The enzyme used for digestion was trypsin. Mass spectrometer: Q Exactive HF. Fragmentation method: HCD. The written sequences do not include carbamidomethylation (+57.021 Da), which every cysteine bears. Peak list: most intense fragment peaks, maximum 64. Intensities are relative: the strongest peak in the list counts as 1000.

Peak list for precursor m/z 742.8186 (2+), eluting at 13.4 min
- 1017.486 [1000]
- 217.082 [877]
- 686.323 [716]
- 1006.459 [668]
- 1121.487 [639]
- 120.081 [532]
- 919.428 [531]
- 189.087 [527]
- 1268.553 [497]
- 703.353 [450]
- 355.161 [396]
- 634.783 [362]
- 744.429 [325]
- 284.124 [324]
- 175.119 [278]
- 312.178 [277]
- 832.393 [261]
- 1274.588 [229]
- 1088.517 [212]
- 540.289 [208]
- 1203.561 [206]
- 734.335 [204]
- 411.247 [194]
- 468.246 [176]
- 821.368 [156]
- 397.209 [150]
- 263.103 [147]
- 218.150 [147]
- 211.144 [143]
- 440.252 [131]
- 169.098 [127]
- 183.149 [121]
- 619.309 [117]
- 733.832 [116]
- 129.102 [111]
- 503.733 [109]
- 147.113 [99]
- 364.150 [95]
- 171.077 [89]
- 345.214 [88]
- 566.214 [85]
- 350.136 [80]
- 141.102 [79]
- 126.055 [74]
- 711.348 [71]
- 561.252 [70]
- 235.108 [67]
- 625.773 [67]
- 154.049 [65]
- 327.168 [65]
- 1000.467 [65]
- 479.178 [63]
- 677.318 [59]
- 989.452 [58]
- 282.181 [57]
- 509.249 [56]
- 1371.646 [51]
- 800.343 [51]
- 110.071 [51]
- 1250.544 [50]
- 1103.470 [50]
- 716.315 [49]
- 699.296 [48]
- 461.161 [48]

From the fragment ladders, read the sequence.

Precursor neutral mass is 1483.623 Da (m/z 742.8186, charge state 2+).

Reading from the C-terminal end, the y series starts at water plus a proton (19.018):
y1 175.119: +156.101 = R
y2 312.178: +137.059 = H
y3 411.247: +99.069 = V
y4 540.289: +129.042 = E
y5 703.353: +163.064 = Y
y6 832.393: +129.040 = E
y7 919.428: +87.035 = S
y8 1006.459: +87.031 = S
y9 1121.487: +115.028 = D
y10 1268.553: +147.066 = F
Step from the final y ion to the whole peptide (MH+): 216.08 = a gap that fits D + T, or E + S (order open)

b series, read from the N-terminus, beginning at a proton (1.007):
b2 217.082: +216.075 = a gap that fits D + T, or E + S (order open)
b3 364.150: +147.068 = F
b4 479.178: +115.028 = D
b5 566.214: +87.036 = S

From these steps alone: [gap 216.075]FDSSEYEVHR.

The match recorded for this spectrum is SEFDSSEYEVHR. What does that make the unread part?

The gap of 216.075 is SE, calculated 216.075.
Total: 1483.622 Da calculated, 1483.623 Da from the precursor.

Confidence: 99%
Ion assignments: 175.119 y1; 312.178 y2; 411.247 y3; 540.289 y4; 703.353 y5; 832.393 y6; 919.428 y7; 1006.459 y8; 503.733 y8(2+); 1121.487 y9; 561.252 y9(2+); 1268.553 y10; 634.783 y10(2+); 699.296 y11(2+); 217.082 b2; 364.150 b3; 479.178 b4; 566.214 b5; 686.323 y5-NH3; 1103.470 y9-H2O; 1250.544 y10-H2O; 625.773 y10-H2O(2+); 189.087 a2; 235.108 int(FD-CO); 263.103 int(FD); 350.136 int(FDS); 110.071 imm. H; 120.081 imm. F
Another precursor seems to contribute: IPADAPVSDANTDAK, 2+, precursor 742.87. Ions: 147.113 y1; 211.144 b2; 218.150 y2; 282.181 b3; 397.209 b4; 468.246 b5; 619.309 y6; 734.335 y7; 821.368 y8; 1017.486 y10; 1088.517 y11; 1274.588 y13; 1371.646 y14